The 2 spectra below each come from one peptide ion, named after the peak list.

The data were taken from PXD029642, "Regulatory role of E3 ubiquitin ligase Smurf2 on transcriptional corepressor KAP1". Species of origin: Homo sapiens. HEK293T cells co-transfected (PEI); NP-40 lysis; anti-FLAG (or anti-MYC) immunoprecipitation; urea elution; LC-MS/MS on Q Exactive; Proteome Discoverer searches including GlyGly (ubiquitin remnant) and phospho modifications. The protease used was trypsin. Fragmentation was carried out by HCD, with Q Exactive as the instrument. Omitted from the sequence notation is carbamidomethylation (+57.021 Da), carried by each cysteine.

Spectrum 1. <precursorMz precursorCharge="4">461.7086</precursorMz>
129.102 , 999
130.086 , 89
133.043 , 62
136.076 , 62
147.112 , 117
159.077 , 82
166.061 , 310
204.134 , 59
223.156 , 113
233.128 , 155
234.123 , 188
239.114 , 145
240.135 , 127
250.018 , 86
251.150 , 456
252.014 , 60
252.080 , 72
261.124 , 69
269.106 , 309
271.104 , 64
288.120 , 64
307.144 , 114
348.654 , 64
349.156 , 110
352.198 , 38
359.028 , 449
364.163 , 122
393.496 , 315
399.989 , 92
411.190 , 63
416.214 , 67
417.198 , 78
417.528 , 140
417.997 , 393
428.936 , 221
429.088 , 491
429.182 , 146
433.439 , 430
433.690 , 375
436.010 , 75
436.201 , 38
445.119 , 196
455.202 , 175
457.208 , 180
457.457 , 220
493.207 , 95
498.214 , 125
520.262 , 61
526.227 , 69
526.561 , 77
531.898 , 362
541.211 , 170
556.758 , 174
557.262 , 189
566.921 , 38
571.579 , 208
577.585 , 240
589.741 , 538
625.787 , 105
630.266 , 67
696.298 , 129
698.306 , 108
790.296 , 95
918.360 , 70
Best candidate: IHTGEKPYQCHECGK (99%)
Bond coverage: 12 of 14 | Species: Homo sapiens | Precursor neutral mass: 1842.805 Da | Order not fixed by the main ion series: G4-K6
Ion assignments:
* 129.102 = y1-H2O
* 130.086 = y1-NH3
* 133.043 = immonium C(cam)
* 136.076 = immonium Y
* 147.112 = y1
* 204.134 = y2
* 223.156 = a2
* 251.150 = b2
* 288.120 = int(TGE)
* 352.198 = b3
* 364.163 = y3
* 393.496 = y9+++
* 416.214 = int(TGEK)
* 433.439 = y14++++
* 433.690 = y14++++ isotope
* 457.208 = prec-H2O++++
* 457.457 = prec-NH3++++
* 493.207 = y4
* 498.214 = y12+++
* 531.898 = y13+++
* 541.211 = y8++
* 577.585 = y14+++
* 589.741 = y9++
* 630.266 = y5
* 790.296 = y6
* 918.360 = y7

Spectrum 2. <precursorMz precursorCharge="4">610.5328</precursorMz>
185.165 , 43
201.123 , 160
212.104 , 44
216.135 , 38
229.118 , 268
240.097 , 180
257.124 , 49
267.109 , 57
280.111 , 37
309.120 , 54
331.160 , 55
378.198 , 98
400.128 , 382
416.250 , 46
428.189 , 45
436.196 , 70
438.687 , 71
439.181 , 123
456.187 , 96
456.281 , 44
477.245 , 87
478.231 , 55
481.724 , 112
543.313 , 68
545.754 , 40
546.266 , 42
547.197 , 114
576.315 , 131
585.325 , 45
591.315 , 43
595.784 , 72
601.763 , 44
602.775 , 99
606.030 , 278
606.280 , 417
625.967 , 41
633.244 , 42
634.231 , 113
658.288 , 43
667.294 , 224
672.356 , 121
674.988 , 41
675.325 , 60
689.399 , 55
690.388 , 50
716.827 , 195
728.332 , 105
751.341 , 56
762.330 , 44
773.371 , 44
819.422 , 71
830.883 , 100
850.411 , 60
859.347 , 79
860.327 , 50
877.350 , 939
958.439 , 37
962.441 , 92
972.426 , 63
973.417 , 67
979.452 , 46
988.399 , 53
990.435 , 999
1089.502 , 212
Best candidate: QQCFSKDIVENYFMRDSGSK (99%)
Bond coverage: 10 of 19 | Species: Homo sapiens | Precursor neutral mass: 2438.102 Da | Order not fixed by the main ion series: S5-K6, Y12-D16, S17-K20
Ion assignments:
* 201.123 = int(DI-CO)
* 216.135 = y2-H2O
* 229.118 = int(DI)
* 240.097 = b2-NH3
* 257.124 = b2
* 331.160 = int(SKD)
* 378.198 = y4
* 400.128 = b3-NH3
* 438.687 = b7-H2O++
* 439.181 = b7-NH3++
* 456.281 = int(KDIV)
* 478.231 = int(FSKD)
* 545.754 = y9++
* 547.197 = b4-NH3
* 602.775 = y10++
* 606.030 = prec-H2O++++
* 606.280 = prec-NH3++++
* 625.967 = y16+++
* 633.244 = b5-H2O
* 634.231 = b5-NH3
* 658.288 = y11-H2O++
* 667.294 = y11++
* 674.988 = y17+++
* 675.325 = y17+++ isotope
* 716.827 = y12++
* 728.332 = y18+++
* 762.330 = b6-NH3
* 773.371 = y13++
* 830.883 = y14++
* 877.350 = b7-NH3
* 990.435 = b8-NH3
* 1089.502 = b9-NH3